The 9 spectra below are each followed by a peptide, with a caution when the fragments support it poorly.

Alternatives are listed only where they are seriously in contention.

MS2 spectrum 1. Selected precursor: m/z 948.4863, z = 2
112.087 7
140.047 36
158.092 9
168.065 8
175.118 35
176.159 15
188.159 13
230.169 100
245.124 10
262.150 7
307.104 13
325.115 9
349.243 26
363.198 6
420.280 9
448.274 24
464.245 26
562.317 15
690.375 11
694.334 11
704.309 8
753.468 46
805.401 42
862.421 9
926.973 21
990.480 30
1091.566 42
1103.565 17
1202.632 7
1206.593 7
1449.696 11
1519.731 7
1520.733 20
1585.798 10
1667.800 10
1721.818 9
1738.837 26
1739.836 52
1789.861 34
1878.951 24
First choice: [TMT6plex]-FANQDGQIVTETTSR 99%
Error: -0.4 ppm
Bond coverage: 13 of 14
Protein match: Protein kinase domain-containing protein (NEMVEDRAFT_v1g82599, A7RIM4)
Taxon: Nematostella vectensis
Fragment matches: 112.087 [imm. R-NH3], 158.092 [y(1)-NH3], 175.118 [y(1)], 230.169 [tag ion], 245.124 [y(2)-NH3], 262.150 [y(2)], 349.243 [a(1)], 363.198 [y(3)], 420.280 [a(2)], 448.274 [b(2)], 464.245 [y(4)], 562.317 [b(3)], 690.375 [b(4)], 694.334 [y(6)], 805.401 [b(5)], 862.421 [b(6)], 990.480 [b(7)], 1091.566 [y(10)], 1103.565 [b(8)], 1202.632 [b(9)], 1206.593 [y(11)], 1519.731 [y(14)]

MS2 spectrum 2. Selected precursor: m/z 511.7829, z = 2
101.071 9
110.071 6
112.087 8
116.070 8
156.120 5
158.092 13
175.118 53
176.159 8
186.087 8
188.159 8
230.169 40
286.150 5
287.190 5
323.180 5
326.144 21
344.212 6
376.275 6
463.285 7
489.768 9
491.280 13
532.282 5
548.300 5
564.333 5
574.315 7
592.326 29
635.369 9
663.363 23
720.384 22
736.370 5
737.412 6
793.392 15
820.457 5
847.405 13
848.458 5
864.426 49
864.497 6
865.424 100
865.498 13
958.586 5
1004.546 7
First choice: [TMT6plex]-GGFTAGQR 99%
Error: +0.5 ppm
Bond coverage: 7 of 7
Protein match: Stereocilin LRR domain-containing protein (NEMVEDRAFT_v1g200209, A7RPL8)
Taxon: Nematostella vectensis
Fragment matches: 101.071 [imm. Q], 112.087 [imm. R-NH3], 158.092 [y(1)-NH3], 175.118 [y(1)], 230.169 [tag ion], 286.150 [y(2)-NH3], 287.190 [b(1)], 344.212 [b(2)], 463.285 [a(3)], 491.280 [b(3)], 532.282 [y(5)], 564.333 [a(4)], 574.315 [b(4)-H2O], 592.326 [b(4)], 635.369 [a(5)], 663.363 [b(5)], 720.384 [b(6)], 736.370 [y(7)]

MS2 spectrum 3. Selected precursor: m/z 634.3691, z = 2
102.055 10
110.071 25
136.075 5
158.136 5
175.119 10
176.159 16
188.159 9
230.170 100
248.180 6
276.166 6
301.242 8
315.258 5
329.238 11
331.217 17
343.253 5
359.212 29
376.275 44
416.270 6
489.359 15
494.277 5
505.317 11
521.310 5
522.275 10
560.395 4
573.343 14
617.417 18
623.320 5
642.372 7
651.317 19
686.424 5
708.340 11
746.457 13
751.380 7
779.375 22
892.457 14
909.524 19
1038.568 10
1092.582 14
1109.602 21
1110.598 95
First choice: [TMT6plex]-EYEGALK[TMT6plex] 99%
Error: +0.9 ppm
Bond coverage: 6 of 6
Protein match: Death domain-containing protein (NEMVEDRAFT_v1g215379, A7SPE5)
Taxon: Nematostella vectensis
Fragment matches: 102.055 [imm. E], 136.075 [imm. Y], 230.170 [tag ion], 331.217 [a(1)], 359.212 [b(1)], 376.275 [y(1)], 489.359 [y(2)], 494.277 [a(2)], 522.275 [b(2)], 560.395 [y(3)], 617.417 [y(4)], 623.320 [a(3)], 651.317 [b(3)], 708.340 [b(4)], 746.457 [y(5)], 751.380 [a(5)], 779.375 [b(5)], 892.457 [b(6)], 909.524 [y(6)]

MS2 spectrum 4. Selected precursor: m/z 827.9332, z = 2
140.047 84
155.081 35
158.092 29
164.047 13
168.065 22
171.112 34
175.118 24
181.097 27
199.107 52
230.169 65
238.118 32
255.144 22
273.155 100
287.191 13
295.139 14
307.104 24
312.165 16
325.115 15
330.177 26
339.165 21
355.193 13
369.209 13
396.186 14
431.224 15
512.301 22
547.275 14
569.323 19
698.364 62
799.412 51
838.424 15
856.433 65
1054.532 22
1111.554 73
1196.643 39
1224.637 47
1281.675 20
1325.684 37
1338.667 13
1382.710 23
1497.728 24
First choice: [TMT6plex]-SSQATYGVSELQR 60% / [TMT6plex]-SSSMSTAGRMALAR 10%
Fragment matches, taking the likeliest candidate: 158.092 [y(1)-NH3], 175.118 [y(1)], 230.169 [tag ion], 1338.667 [y(12)]

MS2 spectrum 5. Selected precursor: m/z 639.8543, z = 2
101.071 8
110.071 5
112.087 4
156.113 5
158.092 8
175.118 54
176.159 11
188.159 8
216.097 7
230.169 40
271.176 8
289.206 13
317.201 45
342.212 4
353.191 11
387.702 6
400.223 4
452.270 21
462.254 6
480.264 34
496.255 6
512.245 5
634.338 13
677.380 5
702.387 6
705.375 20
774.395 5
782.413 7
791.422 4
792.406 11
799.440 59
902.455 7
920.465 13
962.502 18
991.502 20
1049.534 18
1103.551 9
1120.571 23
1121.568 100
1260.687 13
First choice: [TMT6plex]-SYPGASQAIR 99%
Error: +0.7 ppm
Bond coverage: 9 of 9
Fragment matches: 101.071 [imm. Q], 112.087 [imm. R-NH3], 158.092 [y(1)-NH3], 175.118 [y(1)], 216.097 [internal SQ], 230.169 [tag ion], 271.176 [y(2)-NH3], 289.206 [a(1)], 317.201 [b(1)], 342.212 [y(3)-NH3], 400.223 [y(8)(2+)], 452.270 [a(2)], 462.254 [b(2)-H2O], 480.264 [b(2)], 512.245 [internal PGASQA], 634.338 [b(4)], 677.380 [a(5)], 702.387 [y(7)], 705.375 [b(5)], 774.395 [b(6)-H2O], 782.413 [y(8)-NH3], 792.406 [b(6)], 799.440 [y(8)], 902.455 [b(7)-H2O], 920.465 [b(7)], 962.502 [y(9)], 991.502 [b(8)]

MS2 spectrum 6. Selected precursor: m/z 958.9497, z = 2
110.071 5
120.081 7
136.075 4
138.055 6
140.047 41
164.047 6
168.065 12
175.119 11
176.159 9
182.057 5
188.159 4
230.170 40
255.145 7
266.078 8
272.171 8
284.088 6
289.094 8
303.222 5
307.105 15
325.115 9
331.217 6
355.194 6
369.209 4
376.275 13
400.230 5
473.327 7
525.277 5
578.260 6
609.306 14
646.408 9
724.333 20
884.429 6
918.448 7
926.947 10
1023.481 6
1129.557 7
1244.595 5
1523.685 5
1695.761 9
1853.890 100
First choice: [TMT6plex]-TYDDIGEM[Oxidation]FAEQPR 99%
Error: +1.2 ppm
Bond coverage: 7 of 13
Protein match: Sorting nexin (NEMVEDRAFT_v1g176880, A7REN9)
Taxon: Nematostella vectensis
Fragment matches: 120.081 [imm. F], 136.075 [imm. Y], 175.119 [y(1)], 230.170 [tag ion], 255.145 [y(2)-NH3], 272.171 [y(2)], 303.222 [a(1)], 331.217 [b(1)], 400.230 [y(3)], 609.306 [b(3)], 724.333 [b(4)], 926.947 [prec-CH4SO(2+)], 1023.481 [b(7)], 1129.557 [y(10)-CH4SO], 1244.595 [y(11)-CH4SO]

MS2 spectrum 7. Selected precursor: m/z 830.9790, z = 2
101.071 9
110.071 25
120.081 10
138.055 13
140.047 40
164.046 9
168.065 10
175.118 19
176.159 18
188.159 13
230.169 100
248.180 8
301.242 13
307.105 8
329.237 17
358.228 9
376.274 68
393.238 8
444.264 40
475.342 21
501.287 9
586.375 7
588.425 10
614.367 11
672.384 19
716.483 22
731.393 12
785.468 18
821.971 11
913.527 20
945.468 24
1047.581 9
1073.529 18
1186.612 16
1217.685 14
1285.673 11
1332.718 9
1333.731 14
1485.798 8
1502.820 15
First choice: [TMT6plex]-VDGLTDDQIVK[TMT6plex] 99%
Error: -0.9 ppm
Bond coverage: 8 of 10
Protein match: Death domain-containing protein (NEMVEDRAFT_v1g247717, A7SVX9)
Taxon: Nematostella vectensis
Fragment matches: 101.071 [imm. Q], 230.169 [tag ion], 301.242 [a(1)], 329.237 [b(1)], 376.274 [y(1)], 444.264 [b(2)], 475.342 [y(2)], 501.287 [b(3)], 586.375 [a(4)], 588.425 [y(3)], 614.367 [b(4)], 716.483 [y(4)], 821.971 [prec-H2O(2+)], 945.468 [b(7)], 1047.581 [y(7)], 1073.529 [b(8)], 1186.612 [b(9)], 1217.685 [y(9)], 1285.673 [b(10)], 1332.718 [y(10)], 1333.731 [y(10) isotope]

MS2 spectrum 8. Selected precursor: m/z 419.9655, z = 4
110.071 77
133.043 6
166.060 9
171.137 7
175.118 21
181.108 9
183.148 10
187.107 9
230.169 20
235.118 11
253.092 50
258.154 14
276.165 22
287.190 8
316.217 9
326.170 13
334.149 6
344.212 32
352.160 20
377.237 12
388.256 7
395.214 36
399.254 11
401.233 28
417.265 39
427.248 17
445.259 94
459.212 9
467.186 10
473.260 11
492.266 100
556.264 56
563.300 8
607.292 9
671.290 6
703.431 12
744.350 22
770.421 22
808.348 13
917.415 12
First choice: [TMT6plex]-GGTPLDVHDPHM[Oxidation]R 99%
Error: +1.5 ppm
Bond coverage: 9 of 12
Protein match: Cell adhesion molecule-related/down-regulated by oncogenes (V9GVF2)
Taxon: Nematostella vectensis
Fragment matches: 110.071 [imm. H], 175.118 [y(1)], 230.169 [tag ion], 235.118 [internal PH], 253.092 [internal HD], 258.154 [y(2)-CH4SO], 287.190 [b(1)], 316.217 [a(2)], 326.170 [internal PLD], 344.212 [b(2)], 352.160 [internal DVH], 395.214 [y(3)-CH4SO], 417.265 [a(3)], 427.248 [b(3)-H2O], 445.259 [b(3)], 459.212 [y(3)], 467.186 [internal DVHD], 492.266 [y(4)-CH4SO], 556.264 [y(4)], 607.292 [y(5)-CH4SO], 671.290 [y(5)], 744.350 [y(6)-CH4SO], 770.421 [b(6)], 808.348 [y(6)]

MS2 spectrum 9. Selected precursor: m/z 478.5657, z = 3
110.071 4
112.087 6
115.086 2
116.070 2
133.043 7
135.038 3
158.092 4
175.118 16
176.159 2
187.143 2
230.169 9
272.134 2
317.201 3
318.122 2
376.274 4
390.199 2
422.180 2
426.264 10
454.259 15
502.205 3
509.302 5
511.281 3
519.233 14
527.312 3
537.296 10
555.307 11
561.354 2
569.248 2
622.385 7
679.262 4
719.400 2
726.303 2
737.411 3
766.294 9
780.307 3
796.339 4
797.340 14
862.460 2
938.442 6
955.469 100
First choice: [TMT6plex]-SHTLSC[Carbamidomethyl]PSC[Carbamidomethyl]R 99%
Error: -0.1 ppm
Bond coverage: 8 of 9
Protein match: E3 ubiquitin-protein ligase TRIM71-like (NEMVEDRAFT_v1g238127, A7RGQ9)
Taxon: Nematostella vectensis
Fragment matches: 110.071 [imm. H], 112.087 [imm. R-NH3], 133.043 [imm. C(cam)], 158.092 [y(1)-NH3], 175.118 [y(1)], 230.169 [tag ion], 317.201 [b(1)], 318.122 [y(2)-NH3], 422.180 [y(3)], 426.264 [a(2)], 454.259 [b(2)], 502.205 [y(4)-NH3], 519.233 [y(4)], 527.312 [a(3)], 537.296 [b(3)-H2O], 555.307 [b(3)], 679.262 [y(5)], 737.411 [b(5)-H2O], 766.294 [y(6)]

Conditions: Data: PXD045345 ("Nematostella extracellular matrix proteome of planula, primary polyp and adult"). This one is from Nematostella vectensis. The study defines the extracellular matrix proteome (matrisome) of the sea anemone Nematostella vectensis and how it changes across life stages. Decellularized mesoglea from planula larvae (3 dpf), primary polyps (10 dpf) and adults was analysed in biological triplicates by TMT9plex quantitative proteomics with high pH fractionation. The protease here was trypsin. The mass spectrometer was Q Exactive.